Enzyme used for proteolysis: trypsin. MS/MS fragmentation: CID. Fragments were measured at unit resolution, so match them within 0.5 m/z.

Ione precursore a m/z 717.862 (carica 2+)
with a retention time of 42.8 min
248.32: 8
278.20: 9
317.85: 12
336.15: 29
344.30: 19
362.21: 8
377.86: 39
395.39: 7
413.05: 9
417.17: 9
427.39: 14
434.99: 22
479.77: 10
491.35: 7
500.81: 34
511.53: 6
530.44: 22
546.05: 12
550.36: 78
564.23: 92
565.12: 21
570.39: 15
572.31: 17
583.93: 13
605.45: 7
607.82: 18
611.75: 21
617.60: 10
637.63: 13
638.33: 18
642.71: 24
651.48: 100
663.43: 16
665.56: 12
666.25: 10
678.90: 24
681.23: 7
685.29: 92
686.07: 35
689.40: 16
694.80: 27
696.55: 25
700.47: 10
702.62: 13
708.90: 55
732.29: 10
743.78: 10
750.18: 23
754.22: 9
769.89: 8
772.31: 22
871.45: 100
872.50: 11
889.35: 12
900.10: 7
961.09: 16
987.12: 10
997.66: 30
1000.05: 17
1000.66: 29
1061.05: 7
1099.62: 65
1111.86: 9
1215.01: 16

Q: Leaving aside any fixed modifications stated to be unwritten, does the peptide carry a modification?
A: Yes. What should be reported: a TMT 6/10/11-plex tag on the N-terminus.

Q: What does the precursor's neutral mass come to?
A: Using (m/z − 1.00728) × 2, the mass is 1433.709 Da.

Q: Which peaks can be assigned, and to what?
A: 336.15 y3 +DSD; 434.99 y4 +V; 564.23 y5 +E; 663.43 y6 +V; 750.18 y7 +S; 572.31 b3 +[TMT6plex]-VNE; 685.29 b4 +I; 772.31 b5 +S; 871.45 b6 +V; 1000.66 b7 +E; 1099.62 b8 +V; 417.17 y4-H2O; 732.29 y7-H2O; 708.90 precursor-H2O^2; 565.12 y5 13C; 872.50 b6 13C

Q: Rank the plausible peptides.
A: [TMT6plex]-VNEISVEVDSD
Conf.: 0.99

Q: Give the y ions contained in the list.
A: y3, y4, y5, y6 and y7.